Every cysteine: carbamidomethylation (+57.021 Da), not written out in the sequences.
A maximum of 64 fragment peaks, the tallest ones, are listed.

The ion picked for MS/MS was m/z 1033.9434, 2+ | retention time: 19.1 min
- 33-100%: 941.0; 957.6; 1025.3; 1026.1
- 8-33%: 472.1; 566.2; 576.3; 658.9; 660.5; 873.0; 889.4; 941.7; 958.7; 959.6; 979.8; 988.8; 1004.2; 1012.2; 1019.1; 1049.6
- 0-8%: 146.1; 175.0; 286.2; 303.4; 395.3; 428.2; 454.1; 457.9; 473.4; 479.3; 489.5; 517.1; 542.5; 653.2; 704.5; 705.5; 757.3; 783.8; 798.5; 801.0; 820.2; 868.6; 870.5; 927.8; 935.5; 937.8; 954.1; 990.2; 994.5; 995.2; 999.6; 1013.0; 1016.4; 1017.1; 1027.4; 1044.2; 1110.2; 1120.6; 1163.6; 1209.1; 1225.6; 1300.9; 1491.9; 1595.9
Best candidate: ADREGTYHGQCSELCGAR
Reliability: 90%
Alternative assignments: n/a
Elemental formula: C81H127N29O31S2 | Monoisotopic mass: 2065.8694 Da | Intensity explained: 32% | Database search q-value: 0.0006 | Source protein: Cytochrome c oxidase subunit 2 (Mchl_3587, B7KVJ9) | Observed mass: 2065.872 Da
Labelled peaks: 941.0 (y16^2), 1025.3 (precursor-18^2), 576.3 (y5), 472.1 (b4), 175.0 (y1), 798.5 (y14^2), 454.1 (b4-18), 286.2 (y3-17)

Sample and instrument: The sample analysed here came from Methylorubrum extorquens PA1. The protease here was trypsin. Instrument = Orbitrap Fusion; fragmentation = HCD. The fragment scans are low resolution (about ±0.5 m/z).